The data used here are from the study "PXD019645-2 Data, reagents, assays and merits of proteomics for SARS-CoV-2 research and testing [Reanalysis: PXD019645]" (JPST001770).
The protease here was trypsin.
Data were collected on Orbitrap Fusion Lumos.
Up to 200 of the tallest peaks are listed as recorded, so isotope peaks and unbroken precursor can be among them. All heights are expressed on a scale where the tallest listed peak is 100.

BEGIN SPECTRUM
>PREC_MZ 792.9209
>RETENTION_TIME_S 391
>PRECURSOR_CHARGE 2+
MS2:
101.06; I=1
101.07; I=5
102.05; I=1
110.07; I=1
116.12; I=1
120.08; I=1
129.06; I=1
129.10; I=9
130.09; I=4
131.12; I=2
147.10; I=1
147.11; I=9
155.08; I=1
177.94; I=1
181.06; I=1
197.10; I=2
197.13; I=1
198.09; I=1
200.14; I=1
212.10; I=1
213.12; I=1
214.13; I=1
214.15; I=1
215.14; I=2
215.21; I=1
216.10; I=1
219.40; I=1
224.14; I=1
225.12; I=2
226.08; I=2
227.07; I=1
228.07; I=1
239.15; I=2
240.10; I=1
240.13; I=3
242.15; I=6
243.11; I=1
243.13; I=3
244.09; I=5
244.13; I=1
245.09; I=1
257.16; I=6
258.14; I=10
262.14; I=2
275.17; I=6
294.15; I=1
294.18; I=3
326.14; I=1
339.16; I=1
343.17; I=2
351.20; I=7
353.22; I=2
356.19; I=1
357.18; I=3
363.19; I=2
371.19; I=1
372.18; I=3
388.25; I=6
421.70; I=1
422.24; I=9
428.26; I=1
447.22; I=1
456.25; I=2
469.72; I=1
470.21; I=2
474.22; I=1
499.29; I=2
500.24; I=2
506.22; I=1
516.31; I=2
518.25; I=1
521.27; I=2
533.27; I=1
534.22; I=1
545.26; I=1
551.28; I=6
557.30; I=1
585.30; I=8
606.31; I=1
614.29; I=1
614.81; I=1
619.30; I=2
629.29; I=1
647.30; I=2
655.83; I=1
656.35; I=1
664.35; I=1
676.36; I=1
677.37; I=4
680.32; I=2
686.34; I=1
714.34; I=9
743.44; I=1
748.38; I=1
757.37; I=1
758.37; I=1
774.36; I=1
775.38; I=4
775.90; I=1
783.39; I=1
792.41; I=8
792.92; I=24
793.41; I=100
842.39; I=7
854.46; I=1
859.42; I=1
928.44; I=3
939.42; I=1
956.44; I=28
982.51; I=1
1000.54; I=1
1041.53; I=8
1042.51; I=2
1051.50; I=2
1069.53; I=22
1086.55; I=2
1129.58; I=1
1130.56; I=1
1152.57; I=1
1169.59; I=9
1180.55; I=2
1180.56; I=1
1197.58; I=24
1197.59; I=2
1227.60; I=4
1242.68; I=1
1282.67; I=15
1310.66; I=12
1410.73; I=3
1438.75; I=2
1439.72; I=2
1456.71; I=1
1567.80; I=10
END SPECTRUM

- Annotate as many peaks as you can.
  101.07 imm. Q; 102.05 imm. E; 129.10 y1-H2O; 130.09 y1-NH3; 147.11 y1; 197.10 b2-NH3; 214.13 b2; 214.15 int LQ-CO; 215.14 int EL-CO; 225.12 int EL-H2O; 242.15 int LQ; 243.11 int QN; 243.13 int EL; 257.16 y2-H2O; 258.14 y2-NH3; 275.17 y2; 326.14 b3-NH3; 343.17 b3; 356.19 int QNL; 372.18 int ELE; 388.25 y3; 421.70 b7^2+; 456.25 b4; 469.72 b8-H2O^2+; 470.21 b8-NH3^2+; 499.29 y4-NH3; 500.24 int LEEQ; 516.31 y4; 557.30 a5; 585.30 b5; 655.83 b11^2+; 686.34 a6; 714.34 b6; 743.44 y6; 792.92 precursor^2+; 842.39 b7; 928.44 a8; 939.42 b8-NH3; 956.44 b8; 1000.54 y8; 1041.53 a9; 1051.50 b9-H2O; 1069.53 b9; 1129.58 y9; 1169.59 a10; 1180.56 b10-NH3; 1197.59 b10; 1282.67 a11; 1310.66 b11

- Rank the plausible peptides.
  1) GRELEEQNLQLQK (confidence 99%)

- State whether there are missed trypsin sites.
  Total missed: 1 (after R2).

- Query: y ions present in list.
  y1, y2, y3, y4, y6, y8 and y9.

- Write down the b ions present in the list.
  b2, b3, b4, b5, b6, b7, b8, b9, b10 and b11.

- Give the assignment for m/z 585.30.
  The peak at m/z 585.30 belongs to b5, i.e. the first 5 residues (GRELE), charge 1+.